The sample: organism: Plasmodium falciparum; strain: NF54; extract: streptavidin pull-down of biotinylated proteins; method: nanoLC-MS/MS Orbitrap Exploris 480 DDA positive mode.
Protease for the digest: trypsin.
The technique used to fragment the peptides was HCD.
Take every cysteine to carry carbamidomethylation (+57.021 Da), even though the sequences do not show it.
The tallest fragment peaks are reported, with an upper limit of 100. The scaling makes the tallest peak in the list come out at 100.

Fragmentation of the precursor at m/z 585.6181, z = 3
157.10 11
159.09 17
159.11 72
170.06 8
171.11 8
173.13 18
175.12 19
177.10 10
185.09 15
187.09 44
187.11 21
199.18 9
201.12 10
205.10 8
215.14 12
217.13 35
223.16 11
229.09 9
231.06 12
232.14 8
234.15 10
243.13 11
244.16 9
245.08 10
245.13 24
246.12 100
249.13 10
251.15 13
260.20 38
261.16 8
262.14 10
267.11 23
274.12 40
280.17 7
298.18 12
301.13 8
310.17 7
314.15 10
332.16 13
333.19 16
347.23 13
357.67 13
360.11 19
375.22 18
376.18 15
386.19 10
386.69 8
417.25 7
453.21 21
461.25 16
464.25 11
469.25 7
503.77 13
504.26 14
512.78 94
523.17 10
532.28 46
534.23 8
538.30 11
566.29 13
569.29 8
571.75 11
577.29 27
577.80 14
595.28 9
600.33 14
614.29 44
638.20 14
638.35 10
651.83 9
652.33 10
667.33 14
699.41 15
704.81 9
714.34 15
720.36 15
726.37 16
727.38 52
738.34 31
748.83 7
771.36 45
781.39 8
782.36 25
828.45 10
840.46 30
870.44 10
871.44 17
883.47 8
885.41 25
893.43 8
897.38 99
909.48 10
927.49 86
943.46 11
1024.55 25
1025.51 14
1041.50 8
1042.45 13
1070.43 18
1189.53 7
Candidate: SVEHLGDFVGHDDSIK
Probability correct: 99%
Not ruled out: -
Modifications: none
Precursor error: +3.0 ppm
Share of listed intensity explained: 22%
Bond coverage: 11 of 15
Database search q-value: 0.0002
Order not fixed by the main ion series: S1-V2, G6-D7, I15-K16
Fragment annotation: 260.20 is y2 +IK, 347.23 is y3 +S, 577.29 is y5 +DD, 714.34 is y6 +H, 357.67 is y6^2+, 771.36 is y7 +G, 386.19 is y7^2+, 870.44 is y8 +V, 1189.53 is y11 +GDF, 595.28 is y11^2+, 651.83 is y12^2+ +L, 720.36 is y13^2+ +H, 187.11 is b2 +SV, 453.21 is b4 +EH, 566.29 is b5 +L, 738.34 is b7 +GD, 885.41 is b8 +F, 1041.50 is b10 +VG, 704.81 is b13^2+ +HDD, 159.11 is a2, 652.33 is y12^2+ isotope